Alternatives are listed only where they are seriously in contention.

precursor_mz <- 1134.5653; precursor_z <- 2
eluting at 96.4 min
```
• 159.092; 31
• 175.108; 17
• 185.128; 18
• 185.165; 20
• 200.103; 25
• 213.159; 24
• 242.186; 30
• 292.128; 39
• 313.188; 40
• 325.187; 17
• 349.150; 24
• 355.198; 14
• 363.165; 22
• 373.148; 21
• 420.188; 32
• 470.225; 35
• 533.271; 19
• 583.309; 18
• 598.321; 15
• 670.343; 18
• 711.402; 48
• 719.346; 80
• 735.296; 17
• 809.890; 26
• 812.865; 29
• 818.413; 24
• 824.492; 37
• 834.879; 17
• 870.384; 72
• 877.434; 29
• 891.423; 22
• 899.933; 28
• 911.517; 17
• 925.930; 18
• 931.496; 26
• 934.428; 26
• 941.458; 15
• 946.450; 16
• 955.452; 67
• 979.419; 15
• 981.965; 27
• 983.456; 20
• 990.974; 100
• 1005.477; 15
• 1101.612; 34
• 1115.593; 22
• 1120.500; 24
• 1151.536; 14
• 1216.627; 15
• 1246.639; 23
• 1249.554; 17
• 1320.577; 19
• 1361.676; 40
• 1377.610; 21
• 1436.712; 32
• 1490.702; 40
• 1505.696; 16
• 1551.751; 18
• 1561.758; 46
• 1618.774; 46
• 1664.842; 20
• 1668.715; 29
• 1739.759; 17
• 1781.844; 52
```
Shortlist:
1) IKPASVDLSGFMDEAGYQALVG (0.99)
Backbone bonds with an ion: 12 of 21 | Species: Paracoccus denitrificans
Ion assignments:
* 175.108 = y2
* 242.186 = b2
* 711.402 = b7
* 824.492 = b8
* 911.517 = b9
* 1246.639 = b12
* 1361.676 = b13
* 1561.758 = b15
* 1618.774 = b16
* 809.890 = b16^2
* 1781.844 = b17
* 891.423 = b17^2
* 955.452 = b18^2
* 990.974 = b19^2
* 946.450 = b18-H2O^2
* 981.965 = b19-H2O^2
* 292.128 = SGF internal
* 313.188 = QAL internal
* 349.150 = GYQ internal
* 355.198 = PASV internal
* 363.165 = YQA internal
* 420.188 = AGYQ internal
* 470.225 = PASVD internal
* 583.309 = PASVDL internal

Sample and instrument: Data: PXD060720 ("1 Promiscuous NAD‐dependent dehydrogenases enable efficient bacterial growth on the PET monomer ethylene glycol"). The origin of the sample is Paracoccus denitrificans SD1. Recorded for this sample: material: cells. Proteolysis: trypsin. The spectra come from Orbitrap Exploris 480, and fragmentation was by HCD.